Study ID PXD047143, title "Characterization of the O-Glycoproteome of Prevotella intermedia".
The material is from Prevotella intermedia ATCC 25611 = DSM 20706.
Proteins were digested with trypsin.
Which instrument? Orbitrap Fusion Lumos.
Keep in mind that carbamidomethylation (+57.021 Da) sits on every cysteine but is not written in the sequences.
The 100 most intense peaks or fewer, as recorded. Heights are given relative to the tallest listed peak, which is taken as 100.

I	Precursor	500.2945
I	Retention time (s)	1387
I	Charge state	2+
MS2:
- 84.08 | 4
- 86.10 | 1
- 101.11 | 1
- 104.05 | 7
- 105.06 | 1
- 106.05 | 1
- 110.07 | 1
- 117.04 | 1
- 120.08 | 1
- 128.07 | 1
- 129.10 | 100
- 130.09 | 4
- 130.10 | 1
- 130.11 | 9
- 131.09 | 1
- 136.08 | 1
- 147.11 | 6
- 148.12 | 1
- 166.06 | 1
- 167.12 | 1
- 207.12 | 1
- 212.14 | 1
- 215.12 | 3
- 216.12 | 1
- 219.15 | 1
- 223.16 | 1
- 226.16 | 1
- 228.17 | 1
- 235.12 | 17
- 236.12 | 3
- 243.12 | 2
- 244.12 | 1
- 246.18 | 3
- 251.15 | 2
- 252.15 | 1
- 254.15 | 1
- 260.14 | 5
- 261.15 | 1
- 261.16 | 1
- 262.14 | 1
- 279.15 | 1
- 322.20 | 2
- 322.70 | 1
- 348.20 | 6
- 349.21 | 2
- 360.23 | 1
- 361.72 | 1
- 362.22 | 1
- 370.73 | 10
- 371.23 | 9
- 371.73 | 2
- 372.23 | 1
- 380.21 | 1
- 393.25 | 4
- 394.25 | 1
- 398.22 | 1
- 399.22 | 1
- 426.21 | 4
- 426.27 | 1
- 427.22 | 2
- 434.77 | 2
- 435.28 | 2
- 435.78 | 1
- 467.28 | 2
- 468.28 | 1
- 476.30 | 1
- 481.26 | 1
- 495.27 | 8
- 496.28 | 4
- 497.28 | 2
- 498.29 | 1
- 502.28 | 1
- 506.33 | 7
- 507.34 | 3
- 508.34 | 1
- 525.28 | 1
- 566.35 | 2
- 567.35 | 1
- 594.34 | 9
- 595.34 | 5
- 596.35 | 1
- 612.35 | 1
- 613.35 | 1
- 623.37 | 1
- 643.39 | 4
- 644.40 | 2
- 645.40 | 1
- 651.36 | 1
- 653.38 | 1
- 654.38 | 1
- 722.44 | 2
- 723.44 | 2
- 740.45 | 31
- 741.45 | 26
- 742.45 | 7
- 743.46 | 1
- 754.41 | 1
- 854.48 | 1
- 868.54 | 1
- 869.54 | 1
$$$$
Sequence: MKPHLFVK - secure
Mods: none; Elemental formula: C48H78N12O9S; Mass error: +0.9 ppm; Share of listed intensity explained: 84%; Cleavages seen: 7 of 7; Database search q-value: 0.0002; Observed mass: 998.574 Da; Peptide ends: one end was not made by the enzyme
Interpreted peaks:
- y1-H2O, 129.10
- y6, 740.45
- y6 isotope, 741.45
- y6++, 370.73
- y1-H2O isotope, 130.11
- y6++ isotope, 371.23
- internal PHLFV, 594.34
- internal PHLF, 495.27
- y4, 506.33
- immonium M, 104.05
- y6 2nd isotope, 742.45
- y1, 147.11
- internal PHL, 348.20
- internal PHLFV isotope, 595.34
- b2, 260.14
- immonium K-NH3, 84.08
- y3, 393.25
- y5, 643.39
- y1-NH3, 130.09
- internal PHLF isotope, 496.28
- y4 isotope, 507.34
- y2, 246.18
- y5 isotope, 644.40
- b2-NH3, 243.12
- y6++ 2nd isotope, 371.73
- y7++, 434.77
- y7++ isotope, 435.28
- y5++, 322.20
- internal PHL isotope, 349.21
- internal HLFV, 497.28
- y3 isotope, 394.25
- internal HLF, 398.22
- immonium H, 110.07
- y5++ isotope, 322.70
- y6 3rd isotope, 743.46
- internal PHLFV 2nd isotope, 596.35
- b2 isotope, 261.15
- y7, 868.54
- y7 isotope, 869.54
- y1 isotope, 148.12
- y5 2nd isotope, 645.40
- y4 2nd isotope, 508.34
- y7++ 2nd isotope, 435.78
- internal HLFV isotope, 498.29
- y7-NH3++, 426.27
- y6++ 3rd isotope, 372.23
- immonium F, 120.08
- y2-H2O, 228.17
- internal KPHL, 476.30
- internal LFV, 360.23
- immonium M isotope, 105.06
- immonium K, 101.11
- internal HLF isotope, 399.22
- immonium L/I, 86.10
- b2-NH3 isotope, 244.12
- y1-NH3 isotope, 131.09
- b6, 754.41